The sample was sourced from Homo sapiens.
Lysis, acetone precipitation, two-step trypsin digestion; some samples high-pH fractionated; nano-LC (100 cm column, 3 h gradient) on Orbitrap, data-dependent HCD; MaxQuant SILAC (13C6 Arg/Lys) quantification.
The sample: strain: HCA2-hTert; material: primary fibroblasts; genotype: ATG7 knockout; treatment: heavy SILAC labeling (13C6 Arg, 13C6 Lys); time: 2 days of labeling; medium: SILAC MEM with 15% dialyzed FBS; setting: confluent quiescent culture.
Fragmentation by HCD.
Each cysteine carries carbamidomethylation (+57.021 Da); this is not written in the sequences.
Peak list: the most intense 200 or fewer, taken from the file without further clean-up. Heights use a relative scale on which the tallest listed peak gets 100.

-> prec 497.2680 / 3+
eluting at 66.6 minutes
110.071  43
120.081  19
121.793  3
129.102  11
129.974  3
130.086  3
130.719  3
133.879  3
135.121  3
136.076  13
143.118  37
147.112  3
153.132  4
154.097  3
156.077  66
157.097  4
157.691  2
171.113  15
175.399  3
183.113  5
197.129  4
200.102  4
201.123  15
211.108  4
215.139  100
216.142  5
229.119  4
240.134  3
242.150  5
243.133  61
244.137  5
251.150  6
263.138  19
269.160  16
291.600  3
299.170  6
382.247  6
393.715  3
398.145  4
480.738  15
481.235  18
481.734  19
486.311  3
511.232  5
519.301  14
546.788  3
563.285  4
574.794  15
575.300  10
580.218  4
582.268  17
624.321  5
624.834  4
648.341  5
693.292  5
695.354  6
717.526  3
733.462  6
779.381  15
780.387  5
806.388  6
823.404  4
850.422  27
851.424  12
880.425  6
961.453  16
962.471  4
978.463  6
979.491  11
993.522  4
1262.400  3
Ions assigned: 110.071: H immonium, 129.102: int. VG-28, 143.118: int. GI-28, 156.077: y(1), 157.097: int. VG, 171.113: int. GI, 200.102: int. QA, 215.139: a(2), 216.142: a(2) 13C, 242.150: int. IQ, 243.133: b(2), 244.137: b(2) 13C, 251.150: y(2)-18, 269.160: y(2), 299.170: int. GIQ, 382.247: y(3), 398.145: int. MEH, 480.738: y(8)-18^2, 481.235: y(8)-17^2, 481.734: y(8)-17^2 13C, 511.232: int. MEHL, 519.301: y(4), 574.794: y(10)^2, 575.300: y(10)^2 13C, 624.321: y(11)^2, 648.341: y(5), 779.381: y(6), 780.387: y(6) 13C, 850.422: y(7), 851.424: y(7) 13C, 961.453: y(8)-17, 978.463: y(8)
Putative peptide: LEVGIQAMEHLIH - 99%
Modifications: none; Formula: C66H108N18O19S; Explained intensity: 73%; From protein: General vesicular transport factor p115 (USO1, O60763); Position in protein: 55-67; Observed mass: 1488.782 Da; Order not fixed by the main ion series: L1-E2, G4-I5